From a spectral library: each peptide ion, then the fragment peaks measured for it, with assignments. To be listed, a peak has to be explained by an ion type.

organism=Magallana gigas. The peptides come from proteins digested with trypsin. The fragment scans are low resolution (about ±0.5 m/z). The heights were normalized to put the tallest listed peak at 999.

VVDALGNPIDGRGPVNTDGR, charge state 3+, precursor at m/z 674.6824
1. 232.19 : 42 "y2"
2. 314.27 : 31 "b3"
3. 385.25 : 28 "b4"
4. 470.28 : 49 "a5"
5. 498.25 : 136 "b5"
6. 499.30 : 22 "b5 M+1"
7. 515.04 : 118 "y10 2+"
8. 555.29 : 50 "b6"
9. 572.42 : 231 "y11 2+"
10. 652.40 : 87 "b7-NH3"
11. 653.41 : 22 "b7-NH3 M+1"
12. 734.61 : 219 "y14 2+"
13. 763.08 : 999 "y15 2+"
14. 797.36 : 21 "y8-H2O"
15. 815.26 : 27 "y8"
16. 816.37 : 16 "y8 M+1"
17. 819.59 : 272 "y16 2+"
18. 855.16 : 138 "y17 2+"
19. 879.45 : 36 "b9"
20. 896.12 : 37 "b18 2+"
21. 912.62 : 798 "y18 2+"
Confidence: 99%